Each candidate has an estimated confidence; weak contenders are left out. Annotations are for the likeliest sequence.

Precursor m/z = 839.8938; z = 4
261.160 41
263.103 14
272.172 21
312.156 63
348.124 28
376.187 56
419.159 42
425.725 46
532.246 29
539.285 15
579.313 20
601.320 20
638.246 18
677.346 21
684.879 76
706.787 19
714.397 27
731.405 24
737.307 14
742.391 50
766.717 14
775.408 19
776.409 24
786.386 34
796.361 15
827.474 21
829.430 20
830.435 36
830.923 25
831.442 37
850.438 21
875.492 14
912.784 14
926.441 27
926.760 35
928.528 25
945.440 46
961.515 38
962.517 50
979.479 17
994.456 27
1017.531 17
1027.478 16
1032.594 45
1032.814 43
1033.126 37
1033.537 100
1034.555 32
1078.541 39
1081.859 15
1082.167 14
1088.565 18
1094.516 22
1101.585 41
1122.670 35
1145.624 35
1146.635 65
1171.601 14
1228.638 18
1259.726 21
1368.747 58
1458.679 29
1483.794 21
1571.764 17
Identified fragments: y5 (601.320), y6 +L (714.397), y7 +L (827.474), y8 +T (928.528), y11 +GDA (1171.601), y12 +G (1228.638), y14 +DD (1458.679), y15 +L (1571.764), y15^2 (786.386), y27^3 (926.441), y28^3 +G (945.440), y29^3 +F (994.456), y30^3 +D (1032.814), b2 +IF (261.160), b3 +D (376.187)
ID: IFDFGPAGSDHEGPNMILDDGGDATLLM[Oxidation]HLGK, 0.90
Modifications: oxidation on M28; Formula: C146H222N38O49S2; Intensity explained: 23%; Cleavages seen: 12 of 31; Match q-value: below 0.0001; From protein: Adenosylhomocysteinase (ahcY, Q1CY84); Residues: 122-153; Protein's organism: Myxococcus xanthus; Order taken from the database: I1-F2, P6-I17, G22-A24, M28-K32

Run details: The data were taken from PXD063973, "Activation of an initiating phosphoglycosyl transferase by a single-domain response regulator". The material is from Myxococcus xanthus DK 1622. Cells grown exponentially in 1% CTT broth; whole-cell SLS lysis, trypsin digest and DIA, or biotin labelling, streptavidin pull-down and on-bead digest with DDA; nanoLC C18, Orbitrap Exploris 480, HCD. Experimental condition: strain: DK1622 background; material: cells. The proteins underwent trypsin digestion. The instrument was Orbitrap Exploris 480, and the fragmentation method was HCD.